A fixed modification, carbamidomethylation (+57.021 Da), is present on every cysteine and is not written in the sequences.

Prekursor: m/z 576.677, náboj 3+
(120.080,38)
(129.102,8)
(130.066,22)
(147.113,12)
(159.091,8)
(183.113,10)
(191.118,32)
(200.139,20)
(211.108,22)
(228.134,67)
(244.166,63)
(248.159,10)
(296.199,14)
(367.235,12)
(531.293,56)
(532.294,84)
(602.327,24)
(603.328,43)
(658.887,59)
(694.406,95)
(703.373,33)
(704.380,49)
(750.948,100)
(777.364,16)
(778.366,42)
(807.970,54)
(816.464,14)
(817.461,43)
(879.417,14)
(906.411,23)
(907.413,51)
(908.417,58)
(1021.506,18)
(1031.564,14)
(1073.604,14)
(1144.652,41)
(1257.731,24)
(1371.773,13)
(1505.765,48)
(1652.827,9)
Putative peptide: LNIATNTNRLFILPK
Probability: 99%
Theoretical neutral mass: 1727.0094 Da
Share of listed intensity explained: 40%
Bond coverage: 7 of 14
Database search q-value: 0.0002
Source protein: Dimeric phloem specific lectin PP2 (E5676_scaffold302G00020, A0A5D3CK31)
Location: 61-75
Observed mass: 1727.009 Da
Matched peaks: 147.11 (y(1)); 244.17 (y(2)); 658.89 (y(11)++); 694.41 (y(12)++); 750.95 (y(13)++); 807.97 (y(14)++); 228.13 (b(2)); 1371.77 (b(12)); 129.10 (y(1)-H2O); 211.11 (b(2)-NH3); 200.14 (a(2)); 120.08 (imm(F))

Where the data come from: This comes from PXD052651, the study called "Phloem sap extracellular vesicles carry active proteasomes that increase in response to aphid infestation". Sample species: Cucumis melo var. momordica. Sample details: material: phloem sap extracellular vesicles. Digest: trypsin. MS used: TripleTOF 5600.